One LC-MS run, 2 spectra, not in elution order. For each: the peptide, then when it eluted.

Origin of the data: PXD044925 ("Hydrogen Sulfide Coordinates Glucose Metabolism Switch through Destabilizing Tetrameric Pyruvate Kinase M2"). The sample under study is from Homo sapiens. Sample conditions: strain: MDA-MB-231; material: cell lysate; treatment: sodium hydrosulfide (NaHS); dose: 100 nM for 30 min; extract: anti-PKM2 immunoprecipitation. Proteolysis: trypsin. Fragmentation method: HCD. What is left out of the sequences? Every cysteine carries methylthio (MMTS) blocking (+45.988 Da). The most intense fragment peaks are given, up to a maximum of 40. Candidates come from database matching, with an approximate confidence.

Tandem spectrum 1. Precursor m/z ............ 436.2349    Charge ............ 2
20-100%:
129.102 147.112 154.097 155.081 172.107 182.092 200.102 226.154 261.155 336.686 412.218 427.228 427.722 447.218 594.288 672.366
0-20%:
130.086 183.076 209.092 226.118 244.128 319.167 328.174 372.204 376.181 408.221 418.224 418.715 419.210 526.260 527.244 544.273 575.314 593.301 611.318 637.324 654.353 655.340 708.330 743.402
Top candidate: QAPKADNK [0.99]
Ions assigned:
129.102  y1-18
130.086  y1-17
147.112  y1
172.107  a2
182.092  b2-18
183.076  b2-17
200.102  b2
226.154  int. PK
244.128  y2-17
261.155  y2
328.174  y6-17(2+)
336.686  y6(2+)
372.204  y7(2+)
376.181  y3
408.221  b4-17
412.218  int. PKAD
427.228  parent-18(2+)
427.722  parent-17(2+)
447.218  y4
526.260  int. PKADN
575.314  y5
593.301  b6-18
594.288  b6-17
611.318  b6
654.353  y6-18
655.340  y6-17
672.366  y6
708.330  b7-17
743.402  y7
Recorded at 23.5 min

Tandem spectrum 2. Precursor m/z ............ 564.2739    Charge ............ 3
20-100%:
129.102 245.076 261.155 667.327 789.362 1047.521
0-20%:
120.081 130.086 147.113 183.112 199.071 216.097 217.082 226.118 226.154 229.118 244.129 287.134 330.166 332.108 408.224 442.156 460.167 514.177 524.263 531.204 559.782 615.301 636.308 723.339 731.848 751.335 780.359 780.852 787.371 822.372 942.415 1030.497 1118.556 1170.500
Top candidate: LN(deam)ESQAPKADNNFNK [0.99]
Ions assigned:
120.081  immonium F
129.102  y1-18
130.086  y1-17
147.113  y1
199.071  int. ES-18
216.097  int. SQ
217.082  int. ES
226.154  int. PK
229.118  b2
244.129  y2-17
245.076  int. N(deam)E
261.155  y2
287.134  int. SQA
330.166  a3
332.108  int. N(deam)ES
408.224  y3
460.167  int. N(deam)ESQ
524.263  y9(2+)
559.782  y10(2+)
615.301  y11-17(2+)
636.308  y5
667.327  y12(2+)
731.848  y13(2+)
751.335  y6
780.359  y14-18(2+)
780.852  y14-17(2+)
789.362  y14(2+)
822.372  y7
1030.497  y9-17
1047.521  y9
1118.556  y10
Recorded at 30.8 min